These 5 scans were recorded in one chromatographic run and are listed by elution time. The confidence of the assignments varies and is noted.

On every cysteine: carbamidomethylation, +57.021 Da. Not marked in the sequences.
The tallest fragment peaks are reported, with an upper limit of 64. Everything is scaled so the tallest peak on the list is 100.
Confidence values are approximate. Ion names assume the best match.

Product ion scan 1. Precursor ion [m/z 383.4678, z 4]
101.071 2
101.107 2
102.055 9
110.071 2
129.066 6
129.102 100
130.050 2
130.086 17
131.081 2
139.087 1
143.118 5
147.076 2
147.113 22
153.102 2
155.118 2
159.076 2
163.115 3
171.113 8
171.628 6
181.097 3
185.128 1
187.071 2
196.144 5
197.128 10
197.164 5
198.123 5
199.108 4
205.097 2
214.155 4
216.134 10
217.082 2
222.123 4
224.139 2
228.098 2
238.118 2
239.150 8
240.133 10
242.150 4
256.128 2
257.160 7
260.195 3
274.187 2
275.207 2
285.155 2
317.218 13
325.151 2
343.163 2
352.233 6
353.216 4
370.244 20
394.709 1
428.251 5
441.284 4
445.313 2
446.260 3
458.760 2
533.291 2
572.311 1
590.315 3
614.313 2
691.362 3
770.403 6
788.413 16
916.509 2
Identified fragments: y1 +K at 147.113, y2 +L at 260.195, y3 +G at 317.218, y4 +E at 446.260, y5 +S at 533.291, y6 +G at 590.315, y7 +T at 691.362, y8 +P at 788.413, y8(2+) at 394.709, y9 +K at 916.509, y9(2+) at 458.760, b2 +KQ at 257.160, b3 +I at 370.244, b4 +A at 441.284, y1-H2O at 129.102, y1-NH3 at 130.086, y4-H2O at 428.251, y8-H2O at 770.403, b2-H2O at 239.150, b2-NH3 at 240.133, b3-H2O at 352.233, b3-NH3 at 353.216, a1 at 101.107, internal-AS-CO at 131.081, internal-GL-CO at 143.118, internal-AS at 159.076, internal-GL at 171.113, internal-PT-H2O at 181.097, internal-IA at 185.128, internal-EG at 187.071, internal-SK-H2O at 198.123, internal-PT at 199.108, internal-QI-CO at 214.155, internal-SK at 216.134, internal-SE at 217.082, internal-PTG-H2O at 238.118, internal-QI at 242.150, internal-PTG at 256.128, internal-PTGS at 343.163, Imm-Q at 101.071, Imm-E at 102.055
Leading candidate: KQIASSKPTGSEGLK
Match confidence: 99%
Next best: none
Theoretical neutral mass: 1529.8413 Da
Mass error: +0.5 ppm
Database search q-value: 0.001
Precursor neutral mass: 1529.842 Da

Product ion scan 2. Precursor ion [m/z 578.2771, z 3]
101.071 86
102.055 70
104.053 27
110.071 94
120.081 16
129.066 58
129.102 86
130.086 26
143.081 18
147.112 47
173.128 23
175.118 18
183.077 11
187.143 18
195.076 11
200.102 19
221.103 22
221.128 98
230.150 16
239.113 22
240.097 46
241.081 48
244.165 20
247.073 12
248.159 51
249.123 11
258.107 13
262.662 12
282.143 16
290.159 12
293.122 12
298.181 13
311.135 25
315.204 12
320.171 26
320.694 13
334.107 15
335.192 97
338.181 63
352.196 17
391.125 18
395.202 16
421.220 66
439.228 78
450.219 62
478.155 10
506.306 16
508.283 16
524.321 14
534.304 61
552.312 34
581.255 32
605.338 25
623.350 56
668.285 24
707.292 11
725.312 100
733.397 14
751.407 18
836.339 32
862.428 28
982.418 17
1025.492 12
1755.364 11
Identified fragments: y1 +K at 147.112, y2 +T at 248.159, y3 +S at 335.192, y4 +D at 450.219, y5 +M at 581.255, y6 +S at 668.285, y7 +G at 725.312, y9 +EQ at 982.418, b3 +SLH at 338.181, b4 +T at 439.228, b5 +I at 552.312, b6 +A at 623.350, b7 +Q at 751.407, y1-H2O at 129.102, y1-NH3 at 130.086, y2-H2O at 230.150, y8-NH3 at 836.339, b3-H2O at 320.171, b4-H2O at 421.220, b5-H2O at 534.304, b6-H2O at 605.338, b7-H2O at 733.397, a2 at 173.128, a5 at 524.321, internal-AQ at 200.102, internal-HT-H2O at 221.103, internal-HT at 239.113, internal-QE-H2O at 240.097, internal-MD at 247.073, internal-QE at 258.107, internal-SMD at 334.107, internal-LHT at 352.196, internal-GSMD at 391.125, Imm-Q at 101.071, Imm-E at 102.055, Imm-M at 104.053, Imm-H at 110.071
Leading candidate: SLHTIAQEQGSMDSTK
Match confidence: 99%
Next best: none
Theoretical neutral mass: 1731.8098 Da
Mass error: -0.2 ppm
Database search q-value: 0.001
Precursor neutral mass: 1731.809 Da

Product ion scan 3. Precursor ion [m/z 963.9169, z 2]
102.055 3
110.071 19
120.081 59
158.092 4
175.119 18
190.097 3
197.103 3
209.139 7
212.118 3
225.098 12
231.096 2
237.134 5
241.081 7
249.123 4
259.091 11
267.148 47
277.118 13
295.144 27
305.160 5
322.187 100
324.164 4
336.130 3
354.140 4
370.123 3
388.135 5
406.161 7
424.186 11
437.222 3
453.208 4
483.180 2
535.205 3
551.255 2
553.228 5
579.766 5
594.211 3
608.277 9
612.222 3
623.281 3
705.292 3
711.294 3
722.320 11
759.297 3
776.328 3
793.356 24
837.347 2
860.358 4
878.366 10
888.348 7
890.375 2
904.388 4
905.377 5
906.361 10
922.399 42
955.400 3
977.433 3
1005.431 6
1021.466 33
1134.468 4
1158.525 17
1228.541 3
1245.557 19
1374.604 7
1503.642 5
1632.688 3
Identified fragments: y1 +R at 175.119, y2 +F at 322.187, y4 +ND at 551.255, y5 +G at 608.277, y6 +N at 722.320, y7 +A at 793.356, y8 +E at 922.399, y9 +V at 1021.466, y10 +H at 1158.525, y10(2+) at 579.766, y11 +S at 1245.557, y11(2+) at 623.281, y12 +E at 1374.604, y13 +E at 1503.642, y14 +E at 1632.688, y15(2+) +F at 890.375, b2 +FF at 295.144, b3 +E at 424.186, b4 +E at 553.228, b7 +ESH at 906.361, b8 +V at 1005.431, b9 +E at 1134.468, y1-NH3 at 158.092, y2-NH3 at 305.160, y6-NH3 at 705.292, y7-NH3 at 776.328, y8-H2O at 904.388, y8-NH3 at 905.377, y11-NH3 at 1228.541, b7-H2O at 888.348, a2 at 267.148, a7 at 878.366, a8 at 977.433, precursor-NH3(2+) at 955.400, internal-SH-CO at 197.103, internal-HV-CO at 209.139, internal-SH at 225.098, internal-EE-CO at 231.096, internal-HV at 237.134, internal-EE-H2O at 241.081, internal-FE-CO at 249.123, internal-EE at 259.091, internal-FE at 277.118, internal-SHV at 324.164, internal-ESH-H2O at 336.130, internal-ESH at 354.140, internal-EEE-H2O at 370.123, internal-EEE at 388.135, internal-FEE at 406.161, internal-ESHV at 453.208, internal-EESH at 483.180, internal-FEEE at 535.205, Imm-E at 102.055, Imm-H at 110.071, Imm-F at 120.081
Leading candidate: FFEEESHVEANGNDFR
Match confidence: 99%
Next best: none
Theoretical neutral mass: 1925.8180 Da
Mass error: +0.6 ppm
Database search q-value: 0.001
Precursor neutral mass: 1925.819 Da

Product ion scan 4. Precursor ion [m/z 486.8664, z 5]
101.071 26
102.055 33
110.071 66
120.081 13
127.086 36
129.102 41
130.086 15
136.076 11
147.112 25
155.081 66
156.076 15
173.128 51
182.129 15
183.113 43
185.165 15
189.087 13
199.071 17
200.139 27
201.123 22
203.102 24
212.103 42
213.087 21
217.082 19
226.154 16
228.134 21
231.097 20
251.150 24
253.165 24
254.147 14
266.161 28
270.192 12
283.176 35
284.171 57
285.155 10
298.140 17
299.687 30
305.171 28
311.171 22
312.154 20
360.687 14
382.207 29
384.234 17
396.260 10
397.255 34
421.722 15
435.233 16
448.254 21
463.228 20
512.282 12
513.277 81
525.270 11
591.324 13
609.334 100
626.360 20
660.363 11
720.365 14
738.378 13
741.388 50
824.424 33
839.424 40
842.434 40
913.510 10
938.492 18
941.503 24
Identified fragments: y1 +K at 147.112, y2 +H at 284.171, y3 +L at 397.255, y4 +D at 512.282, y5 +P at 609.334, y5(2+) at 305.171, y6 +E at 738.378, y7 +T at 839.424, y8 +V at 938.492, b2 +LR at 270.192, b3 +N at 384.234, b4 +E at 513.277, b5 +L at 626.360, b6 +D at 741.388, b7 +T at 842.434, b7(2+) at 421.722, b8 +V at 941.503, y1-H2O at 129.102, y1-NH3 at 130.086, y2-H2O at 266.161, y5-H2O at 591.324, y6-H2O at 720.365, y6-H2O(2+) at 360.687, y9-NH3(2+) at 525.270, b2-NH3 at 253.165, b2-NH3(2+) at 127.086, b7-H2O at 824.424, a8 at 913.510, internal-GP at 155.081, internal-TV-CO at 173.128, internal-TV-H2O at 183.113, internal-DT-CO at 189.087, internal-DT-H2O at 199.071, internal-VQ-CO at 200.139, internal-TV at 201.123, internal-TE-CO at 203.102, internal-GPG at 212.103, internal-PD at 213.087, internal-DT at 217.082, internal-VQ at 228.134, internal-TE at 231.097, internal-LH at 251.150, internal-PGV at 254.147, internal-GVQ at 285.155, internal-GPGV at 311.171, internal-PGVQ at 382.207, internal-PDLH at 463.228, Imm-Q at 101.071, Imm-E at 102.055, Imm-H at 110.071
Leading candidate: LRNELDTVLGPGVQVTEPDLHK
Match confidence: 50%
Next best: LRNEIDTVLGPGVQVTEPDLHK (confidence 50%)
Precursor neutral mass: 2429.296 Da

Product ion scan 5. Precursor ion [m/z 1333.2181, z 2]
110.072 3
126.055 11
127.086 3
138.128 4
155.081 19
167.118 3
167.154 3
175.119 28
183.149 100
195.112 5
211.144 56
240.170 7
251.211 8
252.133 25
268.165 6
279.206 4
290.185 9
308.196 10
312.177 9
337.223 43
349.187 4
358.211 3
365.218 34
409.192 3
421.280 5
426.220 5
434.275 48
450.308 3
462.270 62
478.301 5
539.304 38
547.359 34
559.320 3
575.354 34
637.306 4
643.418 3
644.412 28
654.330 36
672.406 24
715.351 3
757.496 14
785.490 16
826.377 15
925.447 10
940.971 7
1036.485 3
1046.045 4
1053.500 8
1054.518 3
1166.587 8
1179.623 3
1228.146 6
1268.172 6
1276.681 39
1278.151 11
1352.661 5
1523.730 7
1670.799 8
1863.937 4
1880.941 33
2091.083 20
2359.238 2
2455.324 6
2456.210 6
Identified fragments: y1 +R at 175.119, y2 +H at 312.177, y3 +N at 426.220, y4 +L at 539.304, y5 +D at 654.330, y7 +GD at 826.377, y8 +V at 925.447, y9 +Q at 1053.500, y10 +L at 1166.587, y11 +W at 1352.661, y13 +GN at 1523.730, y14 +F at 1670.799, y16 +PI at 1880.941, y16(2+) at 940.971, y18 +PI at 2091.083, y18(2+) at 1046.045, y21(2+) +GPI at 1179.623, y22(2+) +P at 1228.146, y23(2+) +P at 1276.681, b2 +LP at 211.144, b3 +P at 308.196, b4 +G at 365.218, b5 +P at 462.270, b6 +I at 575.354, b7 +P at 672.406, b8 +I at 785.490, y3-NH3 at 409.192, y5-NH3 at 637.306, y9-NH3 at 1036.485, b3-H2O at 290.185, a2 at 183.149, a4 at 337.223, a5 at 434.275, a6 at 547.359, a7 at 644.412, a8 at 757.496, internal-PG-CO at 127.086, internal-PG at 155.081, internal-PP-CO at 167.118, internal-PP at 195.112, internal-PPG at 252.133, internal-GPI at 268.165, internal-PPGP at 349.187, internal-PIF at 358.211, internal-PIPI at 421.280, internal-PPGPIP at 559.320, internal-PIFGNW at 715.351, Imm-H at 110.072
Leading candidate: LPPGPIPIPIFGNWLQVGDDLNHR
Match confidence: 99%
Next best: none
Theoretical neutral mass: 2664.4176 Da
Mass error: +1.5 ppm
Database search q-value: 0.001
Precursor neutral mass: 2664.422 Da

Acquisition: Digest: trypsin. Mass spectrometer: Q Exactive.